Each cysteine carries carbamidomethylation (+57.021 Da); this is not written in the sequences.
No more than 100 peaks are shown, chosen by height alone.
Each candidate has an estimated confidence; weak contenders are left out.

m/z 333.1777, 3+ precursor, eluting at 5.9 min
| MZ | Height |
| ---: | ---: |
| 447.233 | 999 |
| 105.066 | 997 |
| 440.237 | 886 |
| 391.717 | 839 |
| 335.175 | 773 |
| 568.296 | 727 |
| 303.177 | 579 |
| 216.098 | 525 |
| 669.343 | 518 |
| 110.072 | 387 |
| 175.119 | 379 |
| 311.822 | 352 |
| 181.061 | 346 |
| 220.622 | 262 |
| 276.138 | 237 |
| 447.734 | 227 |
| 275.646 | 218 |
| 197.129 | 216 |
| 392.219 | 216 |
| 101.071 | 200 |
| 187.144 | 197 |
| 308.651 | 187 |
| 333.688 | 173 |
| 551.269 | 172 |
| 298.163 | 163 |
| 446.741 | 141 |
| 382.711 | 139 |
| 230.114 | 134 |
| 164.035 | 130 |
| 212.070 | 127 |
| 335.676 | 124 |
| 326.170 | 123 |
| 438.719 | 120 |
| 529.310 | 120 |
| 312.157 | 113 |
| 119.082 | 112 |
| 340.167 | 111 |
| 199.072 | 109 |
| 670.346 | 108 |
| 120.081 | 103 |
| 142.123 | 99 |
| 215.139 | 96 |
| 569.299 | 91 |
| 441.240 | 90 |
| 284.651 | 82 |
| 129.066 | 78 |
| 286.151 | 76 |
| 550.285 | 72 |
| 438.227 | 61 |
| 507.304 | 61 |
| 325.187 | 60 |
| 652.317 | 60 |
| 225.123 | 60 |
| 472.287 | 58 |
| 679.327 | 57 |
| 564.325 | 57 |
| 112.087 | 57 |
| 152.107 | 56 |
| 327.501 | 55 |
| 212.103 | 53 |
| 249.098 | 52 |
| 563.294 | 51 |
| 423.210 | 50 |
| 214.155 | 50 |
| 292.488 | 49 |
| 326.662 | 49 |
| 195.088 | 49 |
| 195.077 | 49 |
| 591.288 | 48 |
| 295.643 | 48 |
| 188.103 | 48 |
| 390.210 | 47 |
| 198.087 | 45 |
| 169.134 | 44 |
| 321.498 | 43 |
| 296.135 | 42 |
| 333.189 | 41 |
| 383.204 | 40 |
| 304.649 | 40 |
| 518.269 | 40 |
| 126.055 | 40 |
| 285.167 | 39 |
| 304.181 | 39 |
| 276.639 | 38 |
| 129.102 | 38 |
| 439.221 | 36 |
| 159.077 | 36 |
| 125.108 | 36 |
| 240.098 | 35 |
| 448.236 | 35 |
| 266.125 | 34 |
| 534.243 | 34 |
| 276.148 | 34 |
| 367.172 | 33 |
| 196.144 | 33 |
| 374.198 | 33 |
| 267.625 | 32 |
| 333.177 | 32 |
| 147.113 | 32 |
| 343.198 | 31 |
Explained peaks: Q immonium at 101.071, H immonium at 110.072, R-NH3 immonium at 112.087, y1+ at 175.119, int. LT-CO at 187.144, a2+ at 188.103, int. LT-H2O at 197.129, b2-H2O+ at 198.087, b2-NH3+ at 199.072, int. TQ-H2O at 212.103, int. LT at 215.139, b2+ at 216.098, y3++ at 220.622, int. TQ at 230.114, int. QH at 266.125, y4-NH3++ at 276.138, y4-NH3++ 13C at 276.639, y4++ at 284.651, y2-H2O+ at 285.167, y2-NH3+ at 286.151, y2+ at 303.177, y2+ 13C at 304.181, int. QLT-H2O at 325.187, y5-H2O++ at 326.170, y5-NH3++ at 326.662, precursor-NH3+++ at 327.501, precursor+++ at 333.177, y5++ at 335.175, y5++ 13C at 335.676, int. QLT at 343.198, int. TQH at 367.172, y6-H2O++ at 382.711, y6-NH3++ at 383.204, y6++ at 391.717, y6++ 13C at 392.219, y3-NH3+ at 423.210, y3+ at 440.237, y3+ 13C at 441.240, y7-H2O++ at 446.741, y7-NH3++ at 447.233, y7-NH3++ 13C at 447.734, y7-NH3++ 13C2 at 448.236, y4-H2O+ at 550.285, y4-NH3+ at 551.269, y4+ at 568.296, y4+ 13C at 569.299, y5-NH3+ at 652.317, y5+ at 669.343, y5+ 13C at 670.346
Best hit: SQLTQHQR
Assignment confidence: 0.99
Runners-up: n/a
Modifications: none
Formula: C40H68N16O14
Calculated monoisotopic mass: 996.5101 Da
Matched intensity: 68%
Cleavages seen: 6 of 7
Precursor neutral mass: 996.511 Da

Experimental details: The material is from Homo sapiens. The sample: strain: U2OS; material: cells; method: Q Exactive HF; fraction: F2. Peptides were fragmented with HCD.